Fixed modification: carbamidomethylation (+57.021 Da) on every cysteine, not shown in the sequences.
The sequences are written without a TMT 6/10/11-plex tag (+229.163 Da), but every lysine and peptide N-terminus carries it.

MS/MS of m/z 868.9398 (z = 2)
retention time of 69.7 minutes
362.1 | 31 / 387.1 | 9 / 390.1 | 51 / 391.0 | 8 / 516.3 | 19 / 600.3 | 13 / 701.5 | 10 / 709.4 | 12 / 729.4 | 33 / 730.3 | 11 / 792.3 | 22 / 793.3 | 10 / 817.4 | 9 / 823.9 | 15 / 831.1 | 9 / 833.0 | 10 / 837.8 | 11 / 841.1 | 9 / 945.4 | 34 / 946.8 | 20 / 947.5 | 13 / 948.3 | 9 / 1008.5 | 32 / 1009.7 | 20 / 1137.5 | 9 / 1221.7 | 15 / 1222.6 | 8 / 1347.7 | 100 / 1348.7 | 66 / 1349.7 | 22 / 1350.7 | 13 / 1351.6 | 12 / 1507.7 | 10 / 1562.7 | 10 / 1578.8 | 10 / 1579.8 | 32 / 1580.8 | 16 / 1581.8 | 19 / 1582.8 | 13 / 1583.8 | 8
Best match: CPLESEFEELVR, 99%
Theoretical neutral mass: 1735.8654 Da
Precursor error: -0.2 ppm
Cleavages seen: 7 of 11
Precursor neutral mass: 1735.865 Da
Residues the ladder does not order: P2-L3, S5-E6, F7-E8, L10-V11
Explained peaks:
- a(1), 362.1
- y(3), 387.1
- b(1), 390.1
- b(1) iso1, 391.0
- y(4), 516.3
- b(3), 600.3
- a(4), 701.5
- b(4), 729.4
- b(4) iso1, 730.3
- y(6), 792.3
- y(6) iso1, 793.3
- b(6), 945.4
- y(8), 1008.5
- y(8) iso1, 1009.7
- y(9), 1137.5
- b(8), 1221.7
- b(8) iso1, 1222.6
- y(11), 1347.7
- y(11) iso1, 1348.7
- b(11), 1562.7

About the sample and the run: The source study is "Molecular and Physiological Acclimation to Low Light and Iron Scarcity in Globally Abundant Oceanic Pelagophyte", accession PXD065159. The material is from Pelagomonas calceolata. Experimental condition: strain: CCMP1756; material: cells; medium: Aquil synthetic seawater; mixed conditions: iron replete, deplete and resupply at high and low light, day and night, plus pooled reference; fraction: 3. The proteins had been digested by trypsin. The spectra come from LTQ Orbitrap Velos, and fragmentation was by CID. Fragment m/z values are accurate only to about 0.5.